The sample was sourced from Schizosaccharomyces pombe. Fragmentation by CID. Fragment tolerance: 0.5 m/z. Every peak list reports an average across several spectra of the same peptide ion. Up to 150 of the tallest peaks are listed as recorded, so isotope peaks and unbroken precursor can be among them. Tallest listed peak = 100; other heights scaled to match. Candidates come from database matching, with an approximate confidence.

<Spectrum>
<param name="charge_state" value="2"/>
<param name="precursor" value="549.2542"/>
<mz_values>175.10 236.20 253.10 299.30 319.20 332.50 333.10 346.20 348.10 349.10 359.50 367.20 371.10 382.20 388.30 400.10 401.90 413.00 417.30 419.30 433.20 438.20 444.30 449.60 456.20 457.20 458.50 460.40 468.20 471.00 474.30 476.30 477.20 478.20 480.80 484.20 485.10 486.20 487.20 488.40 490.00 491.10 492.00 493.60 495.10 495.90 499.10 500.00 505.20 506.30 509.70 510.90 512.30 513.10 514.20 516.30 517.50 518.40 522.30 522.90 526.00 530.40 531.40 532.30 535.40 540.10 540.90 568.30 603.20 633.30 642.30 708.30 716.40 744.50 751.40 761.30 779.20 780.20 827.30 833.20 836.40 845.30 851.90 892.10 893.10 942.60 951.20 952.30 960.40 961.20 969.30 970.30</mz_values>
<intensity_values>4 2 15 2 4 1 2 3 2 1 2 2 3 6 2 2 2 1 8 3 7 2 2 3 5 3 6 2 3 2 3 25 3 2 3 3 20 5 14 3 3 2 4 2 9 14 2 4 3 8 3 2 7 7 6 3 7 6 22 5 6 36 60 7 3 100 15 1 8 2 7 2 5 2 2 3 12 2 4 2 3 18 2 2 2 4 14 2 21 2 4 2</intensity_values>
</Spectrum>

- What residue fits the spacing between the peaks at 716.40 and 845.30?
  Here the gap is 128.90, a match for glutamate (E) with its residue mass of 129.04.

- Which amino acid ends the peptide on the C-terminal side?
  The residue is lysine (K).

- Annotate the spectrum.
  y3 +GDK = 319.20; y4 +H = 456.20; y5 +F = 603.20; y6 +I = 716.40; y7 +E = 845.30; y8 +D = 960.40; b2 +HD = 253.10; b3 +E = 382.20; b4 +I = 495.10; b5 +F = 642.30; b6 +H = 779.20; b7 +G = 836.40; b8 +D = 951.20; b8++ = 476.30; y4-H2O = 438.20; y7-H2O = 827.30; b6-H2O = 761.30; precursor-H2O++ = 540.10; b6 M+1 = 780.20; b8 M+1 = 952.30

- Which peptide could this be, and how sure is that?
  HDEIFHGDK - 0.99

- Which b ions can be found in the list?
  b2, b3, b4, b5, b6, b7 and b8.

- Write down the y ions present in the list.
  y3, y4, y5, y6, y7 and y8.

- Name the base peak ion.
  The peak at m/z 540.10 comes from precursor-H2O++, that is, the whole peptide after loss of water.